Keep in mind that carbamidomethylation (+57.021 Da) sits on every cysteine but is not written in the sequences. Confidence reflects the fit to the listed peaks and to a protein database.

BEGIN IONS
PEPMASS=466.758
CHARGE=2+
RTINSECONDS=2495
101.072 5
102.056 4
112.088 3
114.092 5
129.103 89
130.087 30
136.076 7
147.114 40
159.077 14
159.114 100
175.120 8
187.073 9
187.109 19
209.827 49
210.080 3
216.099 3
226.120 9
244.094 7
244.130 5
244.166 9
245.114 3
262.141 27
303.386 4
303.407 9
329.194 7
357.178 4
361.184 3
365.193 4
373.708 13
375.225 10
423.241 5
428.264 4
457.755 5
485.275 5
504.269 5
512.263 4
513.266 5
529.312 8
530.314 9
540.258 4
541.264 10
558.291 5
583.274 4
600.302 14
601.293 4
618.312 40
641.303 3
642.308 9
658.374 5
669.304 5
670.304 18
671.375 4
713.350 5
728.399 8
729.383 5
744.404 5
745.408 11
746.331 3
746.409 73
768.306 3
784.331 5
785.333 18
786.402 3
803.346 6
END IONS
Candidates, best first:
- SVKNELDK [confident, 99%]
PTMs: none; Monoisotopic mass: 931.4975 Da; Explained intensity: 66%; Order taken from the database: none
Peak identities: 147.114 (y1 +K); 262.141 (y2 +D); 375.225 (y3 +L); 504.269 (y4 +E); 618.312 (y5 +N); 746.409 (y6 +K); 373.708 (y6^2); 423.241 (y7^2 +V); 187.109 (b2 +SV); 558.291 (b5 +KNE); 671.375 (b6 +L); 786.402 (b7 +D); 129.103 (y1-H2O); 130.087 (y1-NH3); 244.130 (y2-H2O); 245.114 (y2-NH3); 600.302 (y5-H2O); 728.399 (y6-H2O); 729.383 (y6-NH3); 365.193 (y6-NH3^2); 541.264 (b5-NH3); 159.114 (a2); 457.755 (parent-H2O^2); 216.099 (int(NE-CO)); 244.094 (int(NE)); 357.178 (int(NEL)); 485.275 (int(KNEL)); 102.056 (imm E)
Probably mixed in: DASQTVGPR (2+), giving 175.120 (y1); 187.073 (b2); 329.194 (y3); 428.264 (y4); 529.312 (y5); 744.404 (y7)

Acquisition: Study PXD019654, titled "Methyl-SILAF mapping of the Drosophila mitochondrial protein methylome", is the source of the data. The sample was sourced from Drosophila melanogaster. Proteolytic enzyme: trypsin. Tandem mass spectra were obtained by HCD.